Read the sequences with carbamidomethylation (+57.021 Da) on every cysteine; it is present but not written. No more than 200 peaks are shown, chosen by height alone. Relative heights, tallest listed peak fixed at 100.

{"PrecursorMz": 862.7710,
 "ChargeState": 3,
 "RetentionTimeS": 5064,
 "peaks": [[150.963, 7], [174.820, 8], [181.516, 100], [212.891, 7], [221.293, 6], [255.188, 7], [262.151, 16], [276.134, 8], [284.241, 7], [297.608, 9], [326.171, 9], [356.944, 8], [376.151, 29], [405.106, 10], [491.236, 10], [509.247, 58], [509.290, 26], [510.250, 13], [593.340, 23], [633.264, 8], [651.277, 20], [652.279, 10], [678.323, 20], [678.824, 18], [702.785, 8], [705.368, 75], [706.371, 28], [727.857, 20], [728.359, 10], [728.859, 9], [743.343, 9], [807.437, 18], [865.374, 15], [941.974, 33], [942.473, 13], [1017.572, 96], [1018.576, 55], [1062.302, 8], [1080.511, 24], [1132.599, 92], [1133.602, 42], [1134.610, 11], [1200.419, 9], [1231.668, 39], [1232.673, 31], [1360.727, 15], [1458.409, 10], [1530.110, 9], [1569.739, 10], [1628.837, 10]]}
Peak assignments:
y2: 262.15
y5: 593.34
y7: 807.44
y9: 1017.57
y9^2: 509.29
y10: 1132.60
y11: 1231.67
b5: 509.25
b7: 705.37
b10: 1080.51
b12^2: 678.32
b13^2: 727.86
b14: 1569.74
b5-18: 491.24
internal FQ: 276.13
internal DPL: 326.17
internal PYD: 376.15
internal PYDFQ: 651.28
b5 isotope: 510.25
internal PYDFQ isotope: 652.28
b12^2 isotope: 678.82
b7 isotope: 706.37
b13^2 isotope: 728.36
b13^2 2nd isotope: 728.86
y9 isotope: 1018.58
y10 isotope: 1133.60
y10 2nd isotope: 1134.61
y11 isotope: 1232.67
Best match: NHSAVPVPYDFQVDPLDVFAISR
Assignment confidence: high, 90%
Modified residues: none | Chemical formula: C119H176N30O35 | Calculated mass: 2585.2914 Da | Intensity explained: 72% | Bond coverage: 9 of 22 | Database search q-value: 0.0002 | Precursor neutral mass: 2585.291 Da

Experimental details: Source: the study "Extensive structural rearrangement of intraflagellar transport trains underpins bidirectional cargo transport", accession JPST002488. Taxonomy: Chlamydomonas reinhardtii. Sample conditions: strain: CC-4422 (dhc1b-3, mt+); genotype: dhc1b-3 temperature-sensitive dynein-2 heavy chain mutant; material: cilia; treatment: 34 °C for 10 hours, in situ DSSO cross-linking; medium: Tris-acetate-phosphate (TAP); extract: DSSO cross-linked peptides, size exclusion chromatography fraction; fraction: SEC C4. The digest was prepared with trypsin. The data come from Orbitrap Eclipse.